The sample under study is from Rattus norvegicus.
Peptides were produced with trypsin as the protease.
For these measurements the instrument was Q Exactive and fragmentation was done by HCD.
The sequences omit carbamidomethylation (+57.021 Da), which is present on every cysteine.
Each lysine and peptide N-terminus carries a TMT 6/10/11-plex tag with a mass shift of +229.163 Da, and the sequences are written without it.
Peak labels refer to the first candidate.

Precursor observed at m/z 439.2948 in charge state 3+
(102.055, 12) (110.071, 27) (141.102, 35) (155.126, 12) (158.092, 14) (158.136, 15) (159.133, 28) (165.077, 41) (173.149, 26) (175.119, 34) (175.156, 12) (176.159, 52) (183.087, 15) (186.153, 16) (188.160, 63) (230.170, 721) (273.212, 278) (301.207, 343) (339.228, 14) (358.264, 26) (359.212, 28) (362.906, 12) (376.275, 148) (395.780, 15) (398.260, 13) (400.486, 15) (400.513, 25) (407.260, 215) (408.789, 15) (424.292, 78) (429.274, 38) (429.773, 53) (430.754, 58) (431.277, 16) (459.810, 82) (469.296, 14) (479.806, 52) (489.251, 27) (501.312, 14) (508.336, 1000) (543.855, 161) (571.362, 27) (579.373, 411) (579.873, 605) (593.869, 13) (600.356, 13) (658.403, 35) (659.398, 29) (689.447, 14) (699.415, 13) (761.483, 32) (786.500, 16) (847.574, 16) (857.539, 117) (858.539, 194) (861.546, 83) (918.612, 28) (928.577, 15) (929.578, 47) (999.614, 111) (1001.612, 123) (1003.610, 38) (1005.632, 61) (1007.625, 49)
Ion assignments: y1 (376.28) | y3²⁺ (395.78) | y4 (847.57) | y4²⁺ (424.29) | y5 (918.61) | y5²⁺ (459.81) | y6²⁺ (508.34) | y6³⁺ (339.23) | b1 (301.21) | b2 (398.26) | b3 (469.30) | y1-H2O (358.26) | a1 (273.21) | whole tag (230.17)
Best candidate: APAGGKK
Conf.: 98%
Precursor error: +2.6 ppm
Explained intensity: 47%
Protein match: Histone H2A (H2ax, A0ABK0LP96)
Residues: 129-135
Order not shown by the fragments: G5-K6